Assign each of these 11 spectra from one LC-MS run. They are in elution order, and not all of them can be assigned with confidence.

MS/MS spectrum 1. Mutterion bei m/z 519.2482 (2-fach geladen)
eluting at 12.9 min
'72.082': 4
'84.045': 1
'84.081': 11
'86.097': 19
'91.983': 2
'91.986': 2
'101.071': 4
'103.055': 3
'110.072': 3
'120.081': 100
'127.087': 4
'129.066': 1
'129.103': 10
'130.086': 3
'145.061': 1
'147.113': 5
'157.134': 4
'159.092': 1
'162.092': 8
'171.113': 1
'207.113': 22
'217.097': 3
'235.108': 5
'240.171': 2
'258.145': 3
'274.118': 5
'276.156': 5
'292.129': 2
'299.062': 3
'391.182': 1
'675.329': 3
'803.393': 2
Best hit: FSGAGLNDEK
Confidence: 0.95
Could also be: none
Assigned peaks: immonium F at 120.081 | a(2) at 207.113 | immonium L/I at 86.097 | immonium K-NH3 at 84.081 | y(1)-H2O at 129.103 | y(1) at 147.113 | b(3)-H2O at 274.118 | y(2) at 276.156 | b(2) at 235.108 | int. GA-CO at 101.071 | y(6) at 675.329 | y(2)-H2O at 258.145 | b(2)-H2O at 217.097 | y(1)-NH3 at 130.086 | b(3) at 292.129 | y(8) at 803.393 | int. SG at 145.061 | int. GA at 129.066 | int. GL at 171.113 | immonium E-H2O at 84.045 | y(3) at 391.182

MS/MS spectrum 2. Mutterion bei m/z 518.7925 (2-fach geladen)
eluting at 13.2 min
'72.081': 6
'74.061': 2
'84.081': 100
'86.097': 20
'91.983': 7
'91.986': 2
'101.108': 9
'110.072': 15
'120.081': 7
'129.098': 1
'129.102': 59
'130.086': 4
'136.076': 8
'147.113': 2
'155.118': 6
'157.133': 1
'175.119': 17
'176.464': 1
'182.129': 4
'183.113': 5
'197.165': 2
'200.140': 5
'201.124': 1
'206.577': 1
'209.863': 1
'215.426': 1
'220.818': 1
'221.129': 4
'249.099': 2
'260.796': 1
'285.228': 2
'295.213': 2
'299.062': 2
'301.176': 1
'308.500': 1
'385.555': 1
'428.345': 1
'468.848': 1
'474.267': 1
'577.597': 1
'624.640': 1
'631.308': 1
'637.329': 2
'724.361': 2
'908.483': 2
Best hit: KAISYAIDR
Confidence: 0.70
Could also be: KALSYAIDR (prob. 0.25)
Assigned peaks (top candidate): immonium K-NH3 at 84.081 | immonium L/I at 86.097 | y(1) at 175.119 | a(1) at 101.108 | immonium Y at 136.076 | b(2)-NH3 at 183.113 | b(2) at 200.140 | b(2)-H2O at 182.129 | y(6) at 724.361 | b(3)-H2O at 295.213 | y(8) at 908.483 | y(5) at 637.329 | a(3) at 285.228 | y(4) at 474.267

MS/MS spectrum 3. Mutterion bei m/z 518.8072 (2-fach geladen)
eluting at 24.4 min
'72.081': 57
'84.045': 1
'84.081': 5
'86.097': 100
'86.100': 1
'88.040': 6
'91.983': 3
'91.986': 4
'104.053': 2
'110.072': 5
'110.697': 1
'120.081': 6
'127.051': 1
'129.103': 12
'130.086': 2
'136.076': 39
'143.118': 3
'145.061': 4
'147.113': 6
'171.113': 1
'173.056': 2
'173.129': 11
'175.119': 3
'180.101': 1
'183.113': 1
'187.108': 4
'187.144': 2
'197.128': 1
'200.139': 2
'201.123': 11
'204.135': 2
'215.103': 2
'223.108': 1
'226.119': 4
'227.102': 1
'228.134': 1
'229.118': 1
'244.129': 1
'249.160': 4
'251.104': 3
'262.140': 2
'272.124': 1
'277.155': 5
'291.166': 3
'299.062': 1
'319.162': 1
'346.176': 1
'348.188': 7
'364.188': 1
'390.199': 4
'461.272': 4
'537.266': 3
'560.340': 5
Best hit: ISYLVLGSGK
Confidence: 0.98
Could also be: none
Assigned peaks: immonium L/I at 86.097 | immonium V at 72.081 | immonium Y at 136.076 | y(1)-H2O at 129.103 | a(2) at 173.129 | b(2) at 201.123 | y(4) at 348.188 | y(1) at 147.113 | immonium K-NH3 at 84.081 | y(6) at 560.340 | int. YL at 277.155 | y(2)-NH3 at 187.108 | y(5) at 461.272 | int. YL-CO at 249.160 | int. GS at 145.061 | int. LG-CO at 143.118 | int. SY at 251.104 | y(3) at 291.166 | y(1)-NH3 at 130.086 | y(2) at 204.135 | int. SY-CO at 223.108 | b(2)-H2O at 183.113 | b(3) at 364.188 | int. GS-H2O at 127.051 | int. LG at 171.113 | b(3)-H2O at 346.176
Likely co-fragmented peptide: DGVNLFAGDK [z=2] - b(2) at 173.056 | y(2) at 262.140 | b(3) at 272.124 | y(3) at 319.162 | y(4) at 390.199 | y(5) at 537.266

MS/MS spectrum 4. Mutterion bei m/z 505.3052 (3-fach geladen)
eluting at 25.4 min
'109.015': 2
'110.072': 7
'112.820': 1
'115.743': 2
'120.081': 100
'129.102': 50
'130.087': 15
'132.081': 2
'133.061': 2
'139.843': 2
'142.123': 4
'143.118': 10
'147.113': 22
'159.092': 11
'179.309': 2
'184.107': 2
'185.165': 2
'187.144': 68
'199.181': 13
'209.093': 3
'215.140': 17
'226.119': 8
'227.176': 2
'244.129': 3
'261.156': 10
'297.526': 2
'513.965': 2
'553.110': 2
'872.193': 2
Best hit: none found

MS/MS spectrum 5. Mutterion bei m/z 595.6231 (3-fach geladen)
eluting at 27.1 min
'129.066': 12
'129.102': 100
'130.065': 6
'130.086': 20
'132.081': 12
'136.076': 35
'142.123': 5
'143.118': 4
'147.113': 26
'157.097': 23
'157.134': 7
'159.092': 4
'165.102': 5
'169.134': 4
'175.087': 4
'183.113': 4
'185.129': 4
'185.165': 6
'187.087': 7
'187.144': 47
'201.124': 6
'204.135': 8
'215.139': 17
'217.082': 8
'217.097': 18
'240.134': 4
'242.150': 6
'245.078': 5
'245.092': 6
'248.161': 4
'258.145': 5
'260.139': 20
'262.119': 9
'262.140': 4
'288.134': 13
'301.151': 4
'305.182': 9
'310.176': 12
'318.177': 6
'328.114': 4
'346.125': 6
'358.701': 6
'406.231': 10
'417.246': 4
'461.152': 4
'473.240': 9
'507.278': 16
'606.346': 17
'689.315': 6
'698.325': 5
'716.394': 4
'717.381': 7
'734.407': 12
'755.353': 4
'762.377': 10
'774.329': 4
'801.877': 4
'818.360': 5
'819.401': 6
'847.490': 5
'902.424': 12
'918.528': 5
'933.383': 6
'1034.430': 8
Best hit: unassigned

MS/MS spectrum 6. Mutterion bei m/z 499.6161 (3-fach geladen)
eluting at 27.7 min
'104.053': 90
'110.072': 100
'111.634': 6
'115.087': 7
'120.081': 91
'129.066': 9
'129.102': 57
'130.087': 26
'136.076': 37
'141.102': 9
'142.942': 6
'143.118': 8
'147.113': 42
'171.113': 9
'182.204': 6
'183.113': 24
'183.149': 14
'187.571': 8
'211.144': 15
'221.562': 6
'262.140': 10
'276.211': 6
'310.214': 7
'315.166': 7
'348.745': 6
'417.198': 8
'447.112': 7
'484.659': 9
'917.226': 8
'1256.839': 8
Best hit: no reliable match

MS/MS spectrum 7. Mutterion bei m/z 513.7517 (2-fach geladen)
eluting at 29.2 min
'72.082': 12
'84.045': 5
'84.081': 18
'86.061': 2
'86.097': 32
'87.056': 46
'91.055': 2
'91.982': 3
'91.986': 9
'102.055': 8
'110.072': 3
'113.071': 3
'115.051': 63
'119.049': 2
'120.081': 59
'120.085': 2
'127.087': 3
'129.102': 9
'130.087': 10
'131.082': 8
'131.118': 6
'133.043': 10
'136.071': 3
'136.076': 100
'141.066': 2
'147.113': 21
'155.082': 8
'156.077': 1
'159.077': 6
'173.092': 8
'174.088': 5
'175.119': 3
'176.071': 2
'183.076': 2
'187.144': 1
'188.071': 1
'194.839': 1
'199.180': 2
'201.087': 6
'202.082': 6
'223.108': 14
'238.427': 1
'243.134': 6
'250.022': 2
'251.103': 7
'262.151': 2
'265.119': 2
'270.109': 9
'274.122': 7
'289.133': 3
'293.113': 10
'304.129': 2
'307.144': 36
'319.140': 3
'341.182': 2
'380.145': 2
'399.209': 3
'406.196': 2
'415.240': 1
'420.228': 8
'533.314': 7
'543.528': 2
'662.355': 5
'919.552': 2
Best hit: no peptide assigned

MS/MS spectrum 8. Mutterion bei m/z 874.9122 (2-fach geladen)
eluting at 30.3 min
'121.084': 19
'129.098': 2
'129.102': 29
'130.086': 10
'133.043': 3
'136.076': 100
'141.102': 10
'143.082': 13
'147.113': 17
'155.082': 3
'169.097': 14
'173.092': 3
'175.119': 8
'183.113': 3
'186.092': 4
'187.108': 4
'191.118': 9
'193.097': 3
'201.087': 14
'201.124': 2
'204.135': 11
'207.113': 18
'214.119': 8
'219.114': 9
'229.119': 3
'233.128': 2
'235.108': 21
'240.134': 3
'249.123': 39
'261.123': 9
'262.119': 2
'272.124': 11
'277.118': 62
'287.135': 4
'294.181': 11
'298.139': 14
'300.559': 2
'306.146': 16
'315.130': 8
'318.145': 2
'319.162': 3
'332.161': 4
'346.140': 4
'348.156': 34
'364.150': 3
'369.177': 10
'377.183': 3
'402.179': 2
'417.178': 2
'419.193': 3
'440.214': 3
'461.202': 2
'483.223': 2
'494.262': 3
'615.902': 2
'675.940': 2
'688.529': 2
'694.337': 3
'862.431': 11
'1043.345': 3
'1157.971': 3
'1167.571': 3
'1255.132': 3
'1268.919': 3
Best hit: FEAYAAAYPAEAAEFK
Confidence: 0.70
Could also be: none
Assigned peaks: immonium Y at 136.076 | b(2) at 277.118 | a(2) at 249.123 | b(3) at 348.156 | y(1)-H2O at 129.102 | int. AY at 235.108 | int. AY-CO at 207.113 | y(1) at 147.113 | int. AYA at 306.146 | int. EA at 201.087 | int. PA at 169.097 | int. PAE at 298.139 | int. AA at 143.082 | int. AEA at 272.124 | y(2) at 294.181 | y(8) at 862.431 | y(1)-NH3 at 130.086 | int. PAEA at 369.177 | int. PA-CO at 141.102 | int. YP at 261.123 | int. AAA at 214.119 | int. AYP at 332.161 | int. EAY-H2O at 346.140 | int. EA-CO at 173.092 | y(6) at 694.337 | int. AAEF at 419.193 | int. AYAA at 377.183 | int. PAEAA at 440.214 | y(11) at 1167.571 | y(4) at 494.262 | int. EAY at 364.150 | int. YPAE at 461.202 | int. YP-CO at 233.128

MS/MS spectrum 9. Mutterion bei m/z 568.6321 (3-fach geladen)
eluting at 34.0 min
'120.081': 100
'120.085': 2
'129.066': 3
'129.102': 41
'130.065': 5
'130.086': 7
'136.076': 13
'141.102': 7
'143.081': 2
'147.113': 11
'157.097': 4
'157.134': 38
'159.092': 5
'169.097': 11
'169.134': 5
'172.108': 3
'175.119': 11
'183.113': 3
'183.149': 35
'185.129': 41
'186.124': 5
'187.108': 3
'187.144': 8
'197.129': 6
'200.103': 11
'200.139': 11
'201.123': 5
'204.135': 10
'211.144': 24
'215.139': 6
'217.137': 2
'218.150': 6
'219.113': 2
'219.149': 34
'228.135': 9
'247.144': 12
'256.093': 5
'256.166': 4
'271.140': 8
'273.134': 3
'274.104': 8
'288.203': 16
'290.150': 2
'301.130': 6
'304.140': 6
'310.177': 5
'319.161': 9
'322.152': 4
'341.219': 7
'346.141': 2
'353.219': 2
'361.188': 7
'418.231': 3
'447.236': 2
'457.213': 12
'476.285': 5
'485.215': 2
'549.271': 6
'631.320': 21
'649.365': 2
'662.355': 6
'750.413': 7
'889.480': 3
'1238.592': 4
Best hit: LAAPIMDFTLPSHYK
Confidence: 0.85
Could also be: none
Assigned peaks: immonium F at 120.081 | y(1)-H2O at 129.102 | b(2) at 185.129 | a(2) at 157.134 | y(5) at 631.320 | immonium Y at 136.076 | int. PIMD at 457.213 | y(1) at 147.113 | y(1)-NH3 at 130.086 | int. PSH-H2O at 304.140 | y(2) at 310.177 | b(3) at 256.166 | y(10) at 1238.592 | int. PSH at 322.152 | y(3) at 447.236 | int. PSHY at 485.215 | b(4) at 353.219

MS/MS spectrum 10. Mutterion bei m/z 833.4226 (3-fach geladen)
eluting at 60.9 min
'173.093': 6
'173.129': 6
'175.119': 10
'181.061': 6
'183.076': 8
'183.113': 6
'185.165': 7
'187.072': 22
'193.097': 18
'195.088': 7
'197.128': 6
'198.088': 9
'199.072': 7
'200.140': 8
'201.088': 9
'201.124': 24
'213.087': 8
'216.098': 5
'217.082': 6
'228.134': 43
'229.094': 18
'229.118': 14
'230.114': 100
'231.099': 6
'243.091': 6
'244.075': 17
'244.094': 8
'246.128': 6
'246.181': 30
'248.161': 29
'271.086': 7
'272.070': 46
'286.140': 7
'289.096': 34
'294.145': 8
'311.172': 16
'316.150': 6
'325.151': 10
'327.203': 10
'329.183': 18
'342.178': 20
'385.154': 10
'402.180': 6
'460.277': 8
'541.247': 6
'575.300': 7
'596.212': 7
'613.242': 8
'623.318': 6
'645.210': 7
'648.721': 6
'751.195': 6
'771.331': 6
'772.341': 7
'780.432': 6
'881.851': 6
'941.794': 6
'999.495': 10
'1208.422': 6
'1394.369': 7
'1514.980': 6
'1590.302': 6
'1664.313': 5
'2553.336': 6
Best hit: QC(cam)LNNIQSIVESIGHVMDDVVK
Confidence: 0.90
Could also be: none
Assigned peaks: b(2)-NH3 at 272.070 | b(2) at 289.096 | y(2) at 246.181 | int. LNN at 342.178 | int. IQS at 329.183 | int. IQS-H2O at 311.172 | y(9) at 999.495 | b(3)-NH3 at 385.154 | b(5)-NH3 at 613.242 | y(4) at 460.277 | b(2)-H2O at 271.086 | y(5) at 575.300 | b(3) at 402.180 | int. VES at 316.150 | y(3)++ at 173.129

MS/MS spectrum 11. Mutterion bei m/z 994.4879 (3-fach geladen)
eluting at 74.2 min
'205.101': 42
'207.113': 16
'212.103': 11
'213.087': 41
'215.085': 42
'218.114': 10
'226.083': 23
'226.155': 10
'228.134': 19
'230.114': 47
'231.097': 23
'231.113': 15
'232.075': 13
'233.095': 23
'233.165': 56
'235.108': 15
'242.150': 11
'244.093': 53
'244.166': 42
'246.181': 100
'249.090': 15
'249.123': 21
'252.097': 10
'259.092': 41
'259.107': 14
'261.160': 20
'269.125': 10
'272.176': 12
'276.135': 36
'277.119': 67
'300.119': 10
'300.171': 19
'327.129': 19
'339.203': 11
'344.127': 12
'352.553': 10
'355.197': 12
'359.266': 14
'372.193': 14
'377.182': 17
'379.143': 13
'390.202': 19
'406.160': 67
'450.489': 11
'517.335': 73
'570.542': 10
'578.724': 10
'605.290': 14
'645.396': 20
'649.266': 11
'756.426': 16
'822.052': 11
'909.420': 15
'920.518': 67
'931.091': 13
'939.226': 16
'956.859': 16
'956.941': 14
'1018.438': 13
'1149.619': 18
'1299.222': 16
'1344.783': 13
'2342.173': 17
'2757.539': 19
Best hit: M(ox)TESFAQLFEEFLNETQFQQGTIVK
Confidence: 0.90
Could also be: none
Assigned peaks: y(2) at 246.181 | y(5) at 517.335 | y(8) at 920.518 | int. FEE at 406.160 | y(6) at 645.396 | int. LFE at 390.202 | y(10) at 1149.619 | int. TQF at 377.182 | y(7)-NH3 at 756.426 | b(2) at 249.090 | y(3) at 359.266 | int. LFE-H2O at 372.193

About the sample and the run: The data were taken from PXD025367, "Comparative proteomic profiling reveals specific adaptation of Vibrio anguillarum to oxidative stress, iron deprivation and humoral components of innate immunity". This sample is of Vibrio anguillarum origin. The peptides come from proteins digested with trypsin. Acquired on Q Exactive with HCD.